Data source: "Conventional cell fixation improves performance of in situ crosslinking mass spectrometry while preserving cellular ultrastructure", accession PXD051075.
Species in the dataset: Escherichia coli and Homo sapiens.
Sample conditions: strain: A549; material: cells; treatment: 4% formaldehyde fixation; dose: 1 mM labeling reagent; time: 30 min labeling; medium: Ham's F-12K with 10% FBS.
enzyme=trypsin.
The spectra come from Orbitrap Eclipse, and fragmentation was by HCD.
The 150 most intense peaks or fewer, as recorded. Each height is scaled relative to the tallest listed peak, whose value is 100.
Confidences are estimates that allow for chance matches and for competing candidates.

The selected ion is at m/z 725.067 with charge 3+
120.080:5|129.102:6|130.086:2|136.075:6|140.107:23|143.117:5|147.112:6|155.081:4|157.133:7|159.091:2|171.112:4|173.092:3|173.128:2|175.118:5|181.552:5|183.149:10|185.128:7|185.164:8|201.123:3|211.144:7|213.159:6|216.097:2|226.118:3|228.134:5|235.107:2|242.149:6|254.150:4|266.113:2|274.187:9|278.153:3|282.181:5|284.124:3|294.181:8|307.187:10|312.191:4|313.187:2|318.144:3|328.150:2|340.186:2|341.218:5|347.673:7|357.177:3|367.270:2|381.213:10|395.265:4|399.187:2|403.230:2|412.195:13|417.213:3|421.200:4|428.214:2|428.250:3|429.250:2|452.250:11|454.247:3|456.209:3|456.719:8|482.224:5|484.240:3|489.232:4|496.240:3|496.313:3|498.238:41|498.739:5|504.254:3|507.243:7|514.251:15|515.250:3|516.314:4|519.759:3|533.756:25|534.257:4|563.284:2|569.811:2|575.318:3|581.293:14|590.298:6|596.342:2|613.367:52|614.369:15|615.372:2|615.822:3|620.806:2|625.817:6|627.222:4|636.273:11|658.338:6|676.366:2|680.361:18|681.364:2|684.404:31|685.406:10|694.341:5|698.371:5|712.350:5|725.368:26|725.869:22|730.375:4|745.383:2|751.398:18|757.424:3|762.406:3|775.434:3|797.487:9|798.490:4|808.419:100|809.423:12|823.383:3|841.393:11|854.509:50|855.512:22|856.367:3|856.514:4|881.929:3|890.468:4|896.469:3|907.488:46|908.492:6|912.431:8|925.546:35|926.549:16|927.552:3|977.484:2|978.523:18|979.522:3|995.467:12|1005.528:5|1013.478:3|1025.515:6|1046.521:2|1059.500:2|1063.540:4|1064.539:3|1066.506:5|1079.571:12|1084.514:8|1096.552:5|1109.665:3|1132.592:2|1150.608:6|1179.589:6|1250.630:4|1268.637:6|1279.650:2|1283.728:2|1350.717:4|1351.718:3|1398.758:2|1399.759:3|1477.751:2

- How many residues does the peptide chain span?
  The peptide has 20 residues.

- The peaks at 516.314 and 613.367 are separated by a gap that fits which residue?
  Measured gap 97.053 versus residue mass 97.053: a match to proline (P).

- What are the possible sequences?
  VLQSFTVDSSK(+56.03)AGLAPLEVR [90%]

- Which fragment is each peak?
  y5 613.37
y8 854.51
y9 925.55
y6 684.40
y8 iso1 855.51
y9 iso1 926.55
y5 iso1 614.37
y6 iso1 685.41
y5++ 307.19
y7 797.49
y2 274.19
a2 185.16
int. AGL 242.15
b2 213.16
immonium F 120.08
y1 175.12
b3 341.22
int. LAP 282.18
y8 iso2 856.51
int. LAPL 395.27
y7 iso1 798.49
b8 890.47
y4 516.31
y9 iso2 927.55
b7-H2O 757.42
b7 775.43
b5 575.32
y10 1109.67
y13 iso1 1399.76
b11-H2O++ 615.82
b4 428.25
y3 403.23
y5 iso2 615.37
b6 676.37
b10-H2O 1046.52
y13 1398.76
y12 1283.73
b9 977.48
y5-NH3 596.34
int. PLE 340.19
int. K(+56.03)AG 313.19

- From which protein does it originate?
  Filamin-B (FLNB, O75369, Homo sapiens), residues 1439 to 1458.

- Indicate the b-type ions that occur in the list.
  b2, b3, b4, b5, b6, b7, b8 and b9.

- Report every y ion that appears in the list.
  y1, y2, y3, y4, y5, y6, y7, y8, y9, y10, y12 and y13.

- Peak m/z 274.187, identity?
  m/z 274.187 is y2: the last 2 residues (VR), charge 1+.